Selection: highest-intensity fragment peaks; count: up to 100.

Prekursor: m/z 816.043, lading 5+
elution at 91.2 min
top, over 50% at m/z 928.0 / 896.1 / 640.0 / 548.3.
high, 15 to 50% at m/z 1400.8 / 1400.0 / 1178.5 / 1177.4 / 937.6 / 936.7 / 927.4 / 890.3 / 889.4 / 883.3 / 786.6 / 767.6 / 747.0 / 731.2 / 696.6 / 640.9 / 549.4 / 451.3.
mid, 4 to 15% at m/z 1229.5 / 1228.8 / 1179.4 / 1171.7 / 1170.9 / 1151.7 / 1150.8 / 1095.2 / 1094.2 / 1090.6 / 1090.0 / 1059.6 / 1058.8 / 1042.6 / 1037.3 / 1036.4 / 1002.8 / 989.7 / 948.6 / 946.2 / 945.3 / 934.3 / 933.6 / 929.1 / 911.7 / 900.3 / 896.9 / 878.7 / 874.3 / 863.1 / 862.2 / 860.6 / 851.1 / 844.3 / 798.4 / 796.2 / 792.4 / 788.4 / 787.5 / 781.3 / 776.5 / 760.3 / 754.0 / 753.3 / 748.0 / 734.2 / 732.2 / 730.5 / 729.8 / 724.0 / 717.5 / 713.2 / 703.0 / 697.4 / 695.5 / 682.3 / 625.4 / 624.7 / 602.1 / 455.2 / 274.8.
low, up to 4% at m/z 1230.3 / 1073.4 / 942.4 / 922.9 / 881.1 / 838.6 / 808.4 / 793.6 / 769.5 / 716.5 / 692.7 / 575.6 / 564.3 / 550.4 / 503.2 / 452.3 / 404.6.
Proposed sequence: (tmtpro)-YNILPEK(tmtpro)EEFPFALGVQTLPQTC(cam)DEPK(tmtpro)
How sure: 99%
Modifications: a TMTpro tag on the N-terminus, a TMTpro tag on K7, carbamidomethylation on C23 and a TMTpro tag on K27
Share of listed intensity explained: 33%
Backbone bonds with an ion: 12 of 26
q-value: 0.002
Precursor neutral mass: 4075.179 Da
Peak assignments: 451.3 is y1 +K(tmtpro); 548.3 is y2 +P; 274.8 is y2²⁺; 792.4 is y4 +DE; 640.0 is y8²⁺; 696.6 is y9²⁺ +L; 747.0 is y10²⁺ +T; 889.4 is y13²⁺ +GVQ; 695.5 is b3 +(tmtpro)-YNI; 808.4 is b4 +L; 863.1 is b9²⁺; 936.7 is b10²⁺ +F; 1150.8 is b14²⁺; 1228.8 is b16²⁺ +GV; 1400.0 is b19²⁺ +QTL; 564.3 is b2-H2O; 1094.2 is b13²⁺ or y17-H2O²⁺; 452.3 is y1 13C; 549.4 is y2 13C; 793.6 is y4 13C

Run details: Species sampled: Homo sapiens. Recorded for this sample: material: retina (macular punch inferior to fovea); mixed in multiplex: post-mortem interval 12 h and 18 h, 7 donors; fraction: high pH fraction 31% acetonitrile. Enzyme used for proteolysis: trypsin. The measurements used Orbitrap Eclipse as the mass spectrometer and CID for fragmentation. Fragment masses are of low resolution, good to about 0.5 m/z.